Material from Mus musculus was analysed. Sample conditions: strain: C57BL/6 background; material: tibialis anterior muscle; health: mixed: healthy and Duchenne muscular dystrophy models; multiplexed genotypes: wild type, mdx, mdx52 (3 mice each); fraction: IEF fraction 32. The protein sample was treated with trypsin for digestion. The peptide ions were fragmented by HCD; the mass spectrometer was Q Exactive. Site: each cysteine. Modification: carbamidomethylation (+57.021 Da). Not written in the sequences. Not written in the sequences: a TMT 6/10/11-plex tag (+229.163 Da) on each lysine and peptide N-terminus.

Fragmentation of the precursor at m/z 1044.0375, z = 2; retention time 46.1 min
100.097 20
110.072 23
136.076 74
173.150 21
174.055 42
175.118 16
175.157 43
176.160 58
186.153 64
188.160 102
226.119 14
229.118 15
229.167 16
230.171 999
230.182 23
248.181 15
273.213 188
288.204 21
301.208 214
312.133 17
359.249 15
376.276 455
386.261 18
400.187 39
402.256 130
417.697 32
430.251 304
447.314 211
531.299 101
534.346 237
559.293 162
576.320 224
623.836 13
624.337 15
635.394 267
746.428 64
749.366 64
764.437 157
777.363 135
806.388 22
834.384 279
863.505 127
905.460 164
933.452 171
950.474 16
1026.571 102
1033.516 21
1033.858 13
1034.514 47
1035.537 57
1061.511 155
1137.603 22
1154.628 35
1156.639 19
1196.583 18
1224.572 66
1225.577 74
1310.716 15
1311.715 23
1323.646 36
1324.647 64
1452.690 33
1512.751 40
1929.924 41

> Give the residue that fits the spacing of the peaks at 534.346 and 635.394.
The gap amounts to 101.048; the matching residue is threonine (T) at residue mass 101.048.

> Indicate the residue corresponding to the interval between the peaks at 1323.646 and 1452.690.
The difference is 129.044, which corresponds to glutamate (E), residue mass 129.043.

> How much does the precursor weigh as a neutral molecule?
The value is 2086.060 Da, the product of (m/z − 1.00728) and 2.

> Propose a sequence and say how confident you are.
AEEW[Dioxidation]GVQYVETSAK (confidence 0.90)

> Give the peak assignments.
whole tag at 230.171 | y1 at 376.276 | b2 at 430.251 | b5 at 834.384 | y4 at 635.394 | y3 at 534.346 | b1 at 301.208 | y2 at 447.314 | a1 at 273.213 | b6 at 933.452 | a6 at 905.460 | b3 at 559.293 | y5 at 764.437 | b7 at 1061.511 | b4 at 777.363 | a2 at 402.256 | y6 at 863.505 | y7 at 1026.571 | a3 at 531.299 | imm Y at 136.076 | b8 isotope at 1225.577 | b8 at 1224.572 | a4 at 749.366 | y5-H2O at 746.428 | p-NH3++ at 1035.537 | b9 at 1323.646 | y8 at 1154.628 | b10 at 1452.690 | y10 isotope at 1311.715 | a5 at 806.388 | y8-NH3 at 1137.603 | a7 at 1033.516 | a8 at 1196.583 | VE internal at 229.118 | y10 at 1310.716 | y1-NH3 at 359.249